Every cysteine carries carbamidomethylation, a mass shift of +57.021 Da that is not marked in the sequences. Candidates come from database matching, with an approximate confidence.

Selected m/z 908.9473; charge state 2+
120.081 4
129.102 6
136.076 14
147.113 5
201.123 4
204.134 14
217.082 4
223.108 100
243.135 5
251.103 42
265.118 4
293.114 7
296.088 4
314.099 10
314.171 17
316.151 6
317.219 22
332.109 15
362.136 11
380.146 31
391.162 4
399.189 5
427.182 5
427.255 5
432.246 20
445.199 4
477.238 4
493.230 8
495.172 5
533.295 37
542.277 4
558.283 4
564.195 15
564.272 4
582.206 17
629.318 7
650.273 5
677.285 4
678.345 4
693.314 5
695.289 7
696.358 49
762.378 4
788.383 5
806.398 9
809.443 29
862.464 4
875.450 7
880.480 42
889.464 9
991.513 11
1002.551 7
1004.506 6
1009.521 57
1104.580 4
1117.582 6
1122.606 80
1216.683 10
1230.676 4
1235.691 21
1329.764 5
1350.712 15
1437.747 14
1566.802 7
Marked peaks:
- 129.102: y1-H2O
- 136.076: Y immonium
- 147.113: y1
- 204.134: y2
- 217.082: int. ES
- 223.108: a2
- 243.135: int. LE
- 251.103: b2
- 265.118: int. YT
- 293.114: int. YE
- 314.099: int. ESD-H2O
- 314.171: int. LEA
- 316.151: int. SDI
- 317.219: y3
- 332.109: int. ESD
- 362.136: b3-H2O
- 380.146: b3
- 427.255: int. ILEA
- 432.246: y4
- 477.238: int. EALY
- 493.230: int. LYTD
- 495.172: int. YESD
- 533.295: y5
- 564.195: b5-H2O
- 582.206: b5
- 677.285: b6-H2O
- 678.345: y6-H2O
- 695.289: b6
- 696.358: y6
- 809.443: y7
- 862.464: y8-H2O
- 880.480: y8
- 991.513: y9-H2O
- 1009.521: y9
- 1122.606: y10
- 1235.691: y11
- 1350.712: y12
- 1437.747: y13
- 1566.802: y14
Suggested sequence: SYESDILEALYTDLGK
Assignment confidence: 99%
Molecular formula: C81H125N17O30; Error: +1.2 ppm; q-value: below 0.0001

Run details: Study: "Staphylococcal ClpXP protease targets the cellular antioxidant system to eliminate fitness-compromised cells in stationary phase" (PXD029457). Sample organism: Staphylococcus aureus. Protein cleavage by trypsin. The mass spectrometer used for acquisition was Orbitrap Fusion Lumos.